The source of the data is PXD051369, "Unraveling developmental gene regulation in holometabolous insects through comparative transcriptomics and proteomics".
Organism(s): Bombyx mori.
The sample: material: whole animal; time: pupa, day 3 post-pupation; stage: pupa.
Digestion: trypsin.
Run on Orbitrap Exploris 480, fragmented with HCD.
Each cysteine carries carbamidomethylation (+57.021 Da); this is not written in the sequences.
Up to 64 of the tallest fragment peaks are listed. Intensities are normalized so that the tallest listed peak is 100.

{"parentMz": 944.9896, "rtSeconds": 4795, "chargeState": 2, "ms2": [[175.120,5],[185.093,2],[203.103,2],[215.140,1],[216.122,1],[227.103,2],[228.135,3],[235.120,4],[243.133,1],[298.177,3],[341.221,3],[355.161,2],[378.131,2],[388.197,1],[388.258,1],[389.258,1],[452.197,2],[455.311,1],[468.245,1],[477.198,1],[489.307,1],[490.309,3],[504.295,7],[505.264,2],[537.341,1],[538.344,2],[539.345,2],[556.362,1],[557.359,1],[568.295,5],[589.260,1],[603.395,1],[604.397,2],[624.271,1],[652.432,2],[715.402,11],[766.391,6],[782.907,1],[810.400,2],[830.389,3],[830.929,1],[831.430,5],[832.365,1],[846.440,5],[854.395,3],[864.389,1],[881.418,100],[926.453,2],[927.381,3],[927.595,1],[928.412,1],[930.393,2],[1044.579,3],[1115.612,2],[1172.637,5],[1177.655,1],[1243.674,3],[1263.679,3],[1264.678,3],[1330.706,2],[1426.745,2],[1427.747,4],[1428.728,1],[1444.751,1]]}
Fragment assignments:
m/z 185.09: b2-H2O
m/z 203.10: b2
m/z 298.18: b3-H2O
m/z 505.26: y4
m/z 715.40: y6
m/z 846.44: y7
m/z 926.45: b10-H2O
m/z 1044.58: y9
m/z 1115.61: y10
m/z 1172.64: y11
m/z 1243.67: y12
m/z 1330.71: y13
m/z 1426.75: y14-H2O
m/z 1444.75: y14
Candidate: TTIENSAGAVVMPIQETK (confidence 99%)
Modifications: none
Elemental formula: C80H137N21O29S
Calculated mass: 1887.9612 Da
Precursor mass error: +1.8 ppm
Matched intensity: 18%
Backbone bonds with an ion: 10 of 17
Precursor neutral mass: 1887.965 Da
Stretches of unproven order: I3-E4, P13-I14, Q15-K18